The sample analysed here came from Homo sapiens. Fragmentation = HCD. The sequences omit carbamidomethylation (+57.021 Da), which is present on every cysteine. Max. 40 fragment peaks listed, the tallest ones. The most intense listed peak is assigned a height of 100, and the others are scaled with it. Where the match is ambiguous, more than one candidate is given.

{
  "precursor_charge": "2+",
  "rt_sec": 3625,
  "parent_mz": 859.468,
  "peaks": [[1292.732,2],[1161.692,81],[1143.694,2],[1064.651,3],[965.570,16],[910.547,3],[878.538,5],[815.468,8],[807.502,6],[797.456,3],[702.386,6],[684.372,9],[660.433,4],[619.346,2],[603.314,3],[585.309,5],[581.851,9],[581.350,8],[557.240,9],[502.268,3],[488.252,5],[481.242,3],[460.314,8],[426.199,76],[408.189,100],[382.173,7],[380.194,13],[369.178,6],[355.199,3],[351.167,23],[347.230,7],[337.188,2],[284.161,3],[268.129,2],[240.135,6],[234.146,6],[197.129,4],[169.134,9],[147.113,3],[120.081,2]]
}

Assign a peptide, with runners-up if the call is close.
[Gln->pyro-Glu]-QGVTGMPVSAFTVILSK
Est. probability: 99%
Other candidates: none

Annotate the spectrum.
y_1 (147.113); y_2 (234.146); y_3 (347.230); y_4 (460.314); y_6 (660.433); y_7 (807.502); y_8 (878.538); y_9 (965.570); y_11 (1161.692); y_11++ (581.350); y_12 (1292.732); b_3 (268.129); b_4 (369.178); b_5 (426.199); b_6 (557.240); b_4-H2O (351.167); b_5-H2O (408.189); a_3 (240.135); internal PV-CO (169.134); internal PV (197.129); internal PVS (284.161); internal PVSA (355.199); internal PVSAF (502.268); internal PVSAFT (603.314); F immonium (120.081); y_11++ M+1 (581.851)

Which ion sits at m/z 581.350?
The peak at m/z 581.350 is y_11++: the last 11 residues (PVSAFTVILSK), charge 2+.